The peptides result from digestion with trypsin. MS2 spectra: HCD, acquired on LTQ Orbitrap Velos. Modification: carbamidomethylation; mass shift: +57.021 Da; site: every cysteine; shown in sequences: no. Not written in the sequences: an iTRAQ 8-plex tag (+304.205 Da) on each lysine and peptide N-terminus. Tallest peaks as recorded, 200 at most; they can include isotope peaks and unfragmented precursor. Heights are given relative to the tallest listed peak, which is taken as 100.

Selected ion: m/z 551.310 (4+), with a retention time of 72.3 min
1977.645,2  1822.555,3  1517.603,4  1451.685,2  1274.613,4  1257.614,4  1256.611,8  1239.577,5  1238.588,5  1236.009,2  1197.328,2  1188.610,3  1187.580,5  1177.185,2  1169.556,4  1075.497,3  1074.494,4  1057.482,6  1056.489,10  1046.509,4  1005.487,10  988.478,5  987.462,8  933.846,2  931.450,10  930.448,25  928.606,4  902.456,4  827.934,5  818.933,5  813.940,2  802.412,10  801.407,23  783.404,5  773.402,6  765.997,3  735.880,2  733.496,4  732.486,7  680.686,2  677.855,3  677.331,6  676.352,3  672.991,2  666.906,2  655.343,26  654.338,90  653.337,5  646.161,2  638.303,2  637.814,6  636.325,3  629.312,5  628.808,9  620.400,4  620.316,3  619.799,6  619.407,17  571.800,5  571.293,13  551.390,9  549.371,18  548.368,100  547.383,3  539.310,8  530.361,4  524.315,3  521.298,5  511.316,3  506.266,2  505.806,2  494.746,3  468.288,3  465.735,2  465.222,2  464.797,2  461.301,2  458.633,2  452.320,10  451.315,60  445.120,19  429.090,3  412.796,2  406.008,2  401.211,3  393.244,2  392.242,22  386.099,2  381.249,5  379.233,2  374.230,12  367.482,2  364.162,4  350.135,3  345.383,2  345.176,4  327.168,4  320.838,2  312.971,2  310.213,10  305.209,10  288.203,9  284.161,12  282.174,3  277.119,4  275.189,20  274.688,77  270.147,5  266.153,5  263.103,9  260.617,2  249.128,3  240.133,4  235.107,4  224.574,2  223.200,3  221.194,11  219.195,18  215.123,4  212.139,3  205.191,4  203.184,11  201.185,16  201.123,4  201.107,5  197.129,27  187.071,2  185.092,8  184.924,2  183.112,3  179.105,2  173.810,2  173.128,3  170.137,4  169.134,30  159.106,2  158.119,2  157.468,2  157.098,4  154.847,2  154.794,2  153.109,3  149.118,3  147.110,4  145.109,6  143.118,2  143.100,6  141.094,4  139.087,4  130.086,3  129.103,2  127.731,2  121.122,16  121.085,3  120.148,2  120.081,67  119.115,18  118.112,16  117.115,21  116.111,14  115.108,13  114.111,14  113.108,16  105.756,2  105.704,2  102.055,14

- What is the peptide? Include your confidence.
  {"SFDFEGSLSPVIAPK": "near certain"}

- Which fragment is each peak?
  imm. E 102.06
reporter ion 113.11
reporter ion 114.11
reporter ion 115.11
reporter ion 116.11
reporter ion 117.12
reporter ion 118.11
reporter ion 119.12
reporter ion 121.12
int(SP-CO) 157.10
int(PV-CO) 169.13
int(PV-CO) iso1 170.14
int(SL-CO) 173.13
int(SL-H2O) 183.11
int(SP) 185.09
int(EG) 187.07
int(PV) 197.13
int(SL) 201.12
int(FD-CO) 235.11
int(FD) 263.10
int(SPV-H2O) 266.15
y2^2+ 274.69
y2^2+ iso1 275.19
int(FE) 277.12
int(SPV) 284.16
intact tag 305.21
int(PVI) 310.21
int(GSLS) 345.18
int(PVIA) 381.25
b1 392.24
b1 iso1 393.24
y1 451.32
y1 iso1 452.32
a2 511.32
b2-H2O 521.30
y2-H2O 530.36
b2 539.31
y2 548.37
y2 iso1 549.37
y3 619.41
y3 iso1 620.40
b3-H2O 636.33
b3 654.34
b3 iso1 655.34
y4 732.49
y4 iso1 733.50
a4 773.40
b4-H2O 783.40
b4 801.41
b4 iso1 802.41
a5 902.46
y6 928.61
b5 930.45
b5 iso1 931.45
b6 987.46
b6 iso1 988.48
a7 1046.51
b7-H2O 1056.49
b7-H2O iso1 1057.48
b7 1074.49
b7 iso1 1075.50
b8 1187.58
b9-H2O 1256.61
b9-H2O iso1 1257.61
b9 1274.61

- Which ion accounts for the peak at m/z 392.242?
  Identity of m/z 392.242: b1 - the first residue (S), charge 1+.

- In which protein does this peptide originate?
  Anaphase-promoting complex subunit 1 (Anapc1, A6HQ36, Rattus norvegicus), residues 680 to 694.